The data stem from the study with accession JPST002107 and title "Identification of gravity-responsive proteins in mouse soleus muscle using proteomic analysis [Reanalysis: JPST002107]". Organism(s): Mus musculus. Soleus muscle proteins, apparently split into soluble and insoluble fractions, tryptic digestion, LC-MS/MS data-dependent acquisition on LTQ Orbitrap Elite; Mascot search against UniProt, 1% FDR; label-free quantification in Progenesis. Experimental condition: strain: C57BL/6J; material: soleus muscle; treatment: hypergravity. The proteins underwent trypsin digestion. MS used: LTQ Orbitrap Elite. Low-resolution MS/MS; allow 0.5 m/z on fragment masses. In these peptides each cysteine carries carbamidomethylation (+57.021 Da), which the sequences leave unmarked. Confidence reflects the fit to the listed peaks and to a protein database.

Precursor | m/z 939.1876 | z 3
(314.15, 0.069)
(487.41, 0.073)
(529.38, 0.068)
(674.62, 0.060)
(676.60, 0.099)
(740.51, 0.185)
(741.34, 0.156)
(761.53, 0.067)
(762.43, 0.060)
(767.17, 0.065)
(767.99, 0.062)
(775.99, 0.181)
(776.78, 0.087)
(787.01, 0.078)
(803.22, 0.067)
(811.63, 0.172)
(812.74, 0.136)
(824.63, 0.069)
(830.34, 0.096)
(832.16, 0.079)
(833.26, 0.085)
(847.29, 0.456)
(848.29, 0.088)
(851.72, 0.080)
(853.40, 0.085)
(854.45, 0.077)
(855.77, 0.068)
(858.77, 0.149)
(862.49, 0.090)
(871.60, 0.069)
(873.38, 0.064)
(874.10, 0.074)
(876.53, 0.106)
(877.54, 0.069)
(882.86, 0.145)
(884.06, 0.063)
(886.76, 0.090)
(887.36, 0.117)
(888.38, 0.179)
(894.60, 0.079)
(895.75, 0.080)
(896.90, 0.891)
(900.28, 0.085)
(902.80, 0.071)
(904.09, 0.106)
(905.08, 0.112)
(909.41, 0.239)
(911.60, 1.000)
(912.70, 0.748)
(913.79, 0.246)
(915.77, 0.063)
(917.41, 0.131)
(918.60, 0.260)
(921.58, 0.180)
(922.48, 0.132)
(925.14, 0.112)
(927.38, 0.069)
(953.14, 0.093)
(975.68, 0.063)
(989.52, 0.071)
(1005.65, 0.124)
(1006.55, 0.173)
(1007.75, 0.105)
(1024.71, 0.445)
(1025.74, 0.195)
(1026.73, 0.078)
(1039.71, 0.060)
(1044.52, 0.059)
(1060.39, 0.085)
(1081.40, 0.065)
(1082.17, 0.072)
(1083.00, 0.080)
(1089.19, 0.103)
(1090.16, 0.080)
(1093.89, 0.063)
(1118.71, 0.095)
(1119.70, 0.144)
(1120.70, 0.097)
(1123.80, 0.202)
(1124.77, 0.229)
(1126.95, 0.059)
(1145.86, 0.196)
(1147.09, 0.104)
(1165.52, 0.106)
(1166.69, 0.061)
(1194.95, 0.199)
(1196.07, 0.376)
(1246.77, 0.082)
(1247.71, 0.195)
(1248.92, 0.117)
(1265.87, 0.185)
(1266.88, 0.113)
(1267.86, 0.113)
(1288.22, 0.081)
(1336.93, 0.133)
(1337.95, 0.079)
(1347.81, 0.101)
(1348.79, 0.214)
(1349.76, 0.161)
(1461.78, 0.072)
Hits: {"IEAIVKNYPEGHQAAAVLPVLDLAQR": "very strong, 99%"}
Mods: none; Chemical formula: C127H207N35O37; Calculated mass: 2814.5392 Da; Cleavages seen: 11 of 25; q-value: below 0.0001; Protein match: NADH dehydrogenase [ubiquinone] flavoprotein 2, mitochondrial (Ndufv2, Q9D6J6); Residues: 62-87; Protein's organism: Mus musculus; Residues whose order the peaks leave open: I1-A3, I4-V5, K6-E10, G11-H12, P19-D22, L23-R26
Matched peaks:
| m/z | ion |
|---|---|
| 314.15 | b3 |
| 487.41 | y4 |
| 676.60 | b12(2+) |
| 740.51 | b13(2+) |
| 775.99 | b14(2+) |
| 811.63 | b15(2+) |
| 830.34 | y16(2+) |
| 847.29 | b16(2+) |
| 896.90 | b17(2+) |
| 911.60 | y8 |
| 912.70 | y8 isotope |
| 953.14 | b18(2+) |
| 1024.71 | y9 |
| 1025.74 | y9 isotope |
| 1123.80 | y10 |
| 1145.86 | y21(2+) |
| 1165.52 | b22(2+) |
| 1194.95 | y11 |
| 1265.87 | y12 |
| 1266.88 | y12 isotope |
| 1336.93 | y13 |
| 1337.95 | y13 isotope |